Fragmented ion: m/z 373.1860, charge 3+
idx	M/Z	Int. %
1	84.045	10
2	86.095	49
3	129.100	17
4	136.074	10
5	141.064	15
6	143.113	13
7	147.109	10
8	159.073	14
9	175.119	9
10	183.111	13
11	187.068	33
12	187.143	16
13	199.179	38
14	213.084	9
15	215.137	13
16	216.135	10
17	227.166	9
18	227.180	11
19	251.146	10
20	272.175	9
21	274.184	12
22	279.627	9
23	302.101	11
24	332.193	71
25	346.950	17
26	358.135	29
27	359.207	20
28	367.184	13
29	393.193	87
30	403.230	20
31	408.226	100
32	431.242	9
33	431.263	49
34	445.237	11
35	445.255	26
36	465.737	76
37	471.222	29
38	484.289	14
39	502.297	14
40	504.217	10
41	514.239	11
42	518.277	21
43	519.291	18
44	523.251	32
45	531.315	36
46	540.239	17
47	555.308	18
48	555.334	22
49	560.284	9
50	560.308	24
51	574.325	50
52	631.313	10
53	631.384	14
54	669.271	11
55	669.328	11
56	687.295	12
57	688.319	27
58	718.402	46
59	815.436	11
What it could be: {"DNQLSEVANK": "80%", "ADDPYAHLSK via the M+1 peak": "10%"}
More than one sequence is compatible with the scan.
Measured neutral mass: 1116.536 Da
Ions assigned, taking the likeliest candidate: {"332.193": "y3", "431.263": "y4", "216.135": "y4^2", "560.308": "y5", "358.135": "b3", "471.222": "b4", "687.295": "b6", "540.239": "b5-H2O", "367.184": "precursor-H2O^3", "84.045": "immonium E-H2O", "86.095": "immonium L/I"}

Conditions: Species sampled: Homo sapiens. The digesting enzyme was trypsin. Measured on TripleTOF 5600.